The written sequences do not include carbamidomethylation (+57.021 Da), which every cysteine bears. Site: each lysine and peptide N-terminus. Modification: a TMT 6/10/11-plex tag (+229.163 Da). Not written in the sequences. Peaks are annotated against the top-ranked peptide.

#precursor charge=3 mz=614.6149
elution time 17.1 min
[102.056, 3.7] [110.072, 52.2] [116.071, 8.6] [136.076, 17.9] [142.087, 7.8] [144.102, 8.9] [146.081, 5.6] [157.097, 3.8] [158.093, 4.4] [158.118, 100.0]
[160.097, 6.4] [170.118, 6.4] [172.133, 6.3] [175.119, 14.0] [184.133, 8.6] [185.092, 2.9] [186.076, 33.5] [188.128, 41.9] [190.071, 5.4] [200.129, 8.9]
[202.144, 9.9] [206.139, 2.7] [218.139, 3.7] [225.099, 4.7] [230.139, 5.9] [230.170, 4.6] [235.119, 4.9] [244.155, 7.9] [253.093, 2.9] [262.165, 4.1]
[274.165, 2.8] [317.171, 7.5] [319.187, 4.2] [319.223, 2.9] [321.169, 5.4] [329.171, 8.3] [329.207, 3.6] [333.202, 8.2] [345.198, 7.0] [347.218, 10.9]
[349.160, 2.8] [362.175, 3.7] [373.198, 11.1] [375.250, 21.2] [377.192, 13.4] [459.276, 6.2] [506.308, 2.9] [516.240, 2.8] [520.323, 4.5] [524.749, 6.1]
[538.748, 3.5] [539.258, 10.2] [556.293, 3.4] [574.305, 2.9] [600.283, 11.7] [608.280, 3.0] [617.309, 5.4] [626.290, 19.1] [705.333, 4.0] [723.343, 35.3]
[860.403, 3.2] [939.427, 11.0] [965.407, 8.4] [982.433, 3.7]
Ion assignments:
* 110.072 = imm(H)
* 136.076 = imm(Y)
* 158.093 = y1-NH3+
* 175.119 = y1+
* 230.170 = cleaved tag
* 345.198 = b1+
* 362.175 = y7++
* 539.258 = y5+
* 600.283 = b3-NH3+
* 608.280 = y6-H2O+
* 617.309 = b3+
* 626.290 = y6+
* 705.333 = y7-H2O+
* 723.343 = y7+
* 860.403 = y8+
* 965.407 = b6-NH3+
* 982.433 = b6+
Sequences that fit:
* DR(+0.98)DYSDHPSGGSYR | 75%
Measured neutral mass: 1840.823 Da

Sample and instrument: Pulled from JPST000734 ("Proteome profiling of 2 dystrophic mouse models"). The sample comes from Mus musculus. Recorded for this sample: strain: C57BL/6 background; material: tibialis anterior muscle; health: mixed: healthy and Duchenne muscular dystrophy models; multiplexed genotypes: wild type, mdx, mdx52 (3 mice each); fraction: IEF fraction 33. Peptides were produced with trypsin as the protease. Precursors were fragmented using HCD; instrument: Q Exactive.